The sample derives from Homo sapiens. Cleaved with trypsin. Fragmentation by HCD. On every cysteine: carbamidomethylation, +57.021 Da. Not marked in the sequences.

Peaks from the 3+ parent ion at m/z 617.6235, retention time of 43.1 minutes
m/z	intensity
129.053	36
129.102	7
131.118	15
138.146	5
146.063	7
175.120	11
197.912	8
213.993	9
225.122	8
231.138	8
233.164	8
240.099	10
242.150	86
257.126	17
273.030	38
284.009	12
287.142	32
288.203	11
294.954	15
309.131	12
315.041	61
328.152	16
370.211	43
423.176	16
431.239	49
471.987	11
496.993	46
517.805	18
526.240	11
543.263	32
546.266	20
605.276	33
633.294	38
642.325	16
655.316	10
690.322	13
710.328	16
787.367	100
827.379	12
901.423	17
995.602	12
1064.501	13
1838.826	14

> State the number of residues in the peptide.
It contains 17 residues.

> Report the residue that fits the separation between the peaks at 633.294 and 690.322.
The interval measures 57.028 and matches glycine (G), residue mass 57.021.

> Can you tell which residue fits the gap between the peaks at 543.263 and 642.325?
They sit 99.062 apart, and that matches valine (V) (residue mass 99.068).

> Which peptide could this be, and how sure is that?
(ac)-MLQQVNGHNPGSDGQAR (prob. 99%)

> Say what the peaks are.
a1 at 146.063 | y1 at 175.120 | internal LQ at 242.150 | internal QQ at 257.126 | b2 at 287.142 | internal NGH at 309.131 | internal LQQ at 370.211 | internal NGHN at 423.176 | y4 at 431.239 | b4-NH3 at 526.240 | b4 at 543.263 | y5 at 546.266 | y12++ at 605.276 | y6 at 633.294 | b5 at 642.325 | y7 at 690.322 | y14-NH3++ at 710.328 | y8 at 787.367 | y9 at 901.423 | b9 at 1064.501

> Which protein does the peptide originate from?
Unconventional myosin-XIX (MYO19, Q96H55), residues 1 to 17.